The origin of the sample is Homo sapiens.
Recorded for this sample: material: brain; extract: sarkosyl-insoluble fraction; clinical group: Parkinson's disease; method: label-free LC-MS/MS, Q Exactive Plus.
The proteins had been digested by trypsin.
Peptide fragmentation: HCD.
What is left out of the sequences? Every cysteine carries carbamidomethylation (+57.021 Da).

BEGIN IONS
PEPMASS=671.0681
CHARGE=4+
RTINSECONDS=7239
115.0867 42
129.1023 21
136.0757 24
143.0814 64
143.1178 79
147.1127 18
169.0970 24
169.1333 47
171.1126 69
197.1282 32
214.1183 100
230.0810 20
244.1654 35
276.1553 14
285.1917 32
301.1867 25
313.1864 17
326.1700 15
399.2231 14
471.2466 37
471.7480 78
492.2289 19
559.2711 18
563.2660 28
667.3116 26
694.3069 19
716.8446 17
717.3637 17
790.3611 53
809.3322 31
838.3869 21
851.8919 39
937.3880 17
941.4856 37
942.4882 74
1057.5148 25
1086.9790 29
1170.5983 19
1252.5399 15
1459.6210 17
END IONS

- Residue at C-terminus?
  K = lysine.

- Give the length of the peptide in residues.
  It contains 24 residues.

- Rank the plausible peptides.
  AAAVPVEFQEHHLSEVQN(deam)MASEEK
Estimated confidence: firm

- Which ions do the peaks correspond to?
  115.0867 a2+; 129.1023 y1-H2O+; 143.0814 b2+; 147.1127 y1+; 214.1183 b3+; 276.1553 y2+; 285.1917 a4+; 313.1864 b4+; 326.1700 PVE internal; 492.2289 y4+; 563.2660 y5+; 694.3069 y6+; 790.3611 y20+++; 809.3322 y7+; 937.3880 y8+; 1086.9790 y18++; 1252.5399 y11+

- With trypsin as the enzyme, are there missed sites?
  The peptide contains none.

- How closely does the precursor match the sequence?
  Error -0.2 ppm vs. calculated m/z 671.0683.